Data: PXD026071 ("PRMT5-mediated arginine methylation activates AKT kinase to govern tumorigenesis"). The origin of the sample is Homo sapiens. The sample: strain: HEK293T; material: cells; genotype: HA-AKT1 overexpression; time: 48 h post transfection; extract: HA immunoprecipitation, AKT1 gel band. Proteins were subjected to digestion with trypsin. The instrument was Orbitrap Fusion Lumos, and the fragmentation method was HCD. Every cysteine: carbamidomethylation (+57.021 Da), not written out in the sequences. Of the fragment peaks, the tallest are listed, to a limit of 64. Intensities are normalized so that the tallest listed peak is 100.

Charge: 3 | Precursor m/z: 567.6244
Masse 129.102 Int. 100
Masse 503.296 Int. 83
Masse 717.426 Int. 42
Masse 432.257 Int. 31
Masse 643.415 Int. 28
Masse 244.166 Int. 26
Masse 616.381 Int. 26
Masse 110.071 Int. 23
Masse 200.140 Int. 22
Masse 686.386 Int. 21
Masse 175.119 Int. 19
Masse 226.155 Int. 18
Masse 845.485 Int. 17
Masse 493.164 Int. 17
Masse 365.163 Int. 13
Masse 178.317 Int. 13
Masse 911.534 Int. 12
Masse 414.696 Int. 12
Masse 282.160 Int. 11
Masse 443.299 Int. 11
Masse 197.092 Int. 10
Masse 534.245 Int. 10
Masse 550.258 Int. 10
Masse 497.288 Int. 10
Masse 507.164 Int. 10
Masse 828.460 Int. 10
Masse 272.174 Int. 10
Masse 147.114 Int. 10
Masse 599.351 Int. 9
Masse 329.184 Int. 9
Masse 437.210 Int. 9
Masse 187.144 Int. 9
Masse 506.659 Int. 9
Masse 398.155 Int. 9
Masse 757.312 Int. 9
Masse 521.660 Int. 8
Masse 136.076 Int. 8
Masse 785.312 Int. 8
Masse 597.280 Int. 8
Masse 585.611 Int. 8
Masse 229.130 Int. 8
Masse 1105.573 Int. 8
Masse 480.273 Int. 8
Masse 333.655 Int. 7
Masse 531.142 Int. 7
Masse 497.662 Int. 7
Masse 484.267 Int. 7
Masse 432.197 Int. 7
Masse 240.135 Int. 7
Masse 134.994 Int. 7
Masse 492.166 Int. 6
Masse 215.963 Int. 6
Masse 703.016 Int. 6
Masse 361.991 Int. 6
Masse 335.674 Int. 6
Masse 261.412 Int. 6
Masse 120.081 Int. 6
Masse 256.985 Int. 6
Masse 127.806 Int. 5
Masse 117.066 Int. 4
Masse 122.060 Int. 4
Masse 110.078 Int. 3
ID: AKEMHCVQTIASVAR
Match probability: 0.99
Modifications: only the fixed ones | Theoretical neutral mass: 1699.8498 Da | Precursor mass error: +0.9 ppm | Share of listed intensity explained: 38% | Bonds covered: 10 of 14 | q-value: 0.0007 | Precursor neutral mass: 1699.851 Da
Fragment assignments:
  110.071 imm H
  175.119 y1+
  200.140 b2+
  229.130 y2-NH3+
  329.184 b3+
  432.257 y4+
  503.296 y5+
  534.245 b9-H2O++
  597.280 b5+
  599.351 y6-NH3+
  616.381 y6+
  717.426 y7+
  757.312 b6+
  828.460 y8-NH3+
  845.485 y8+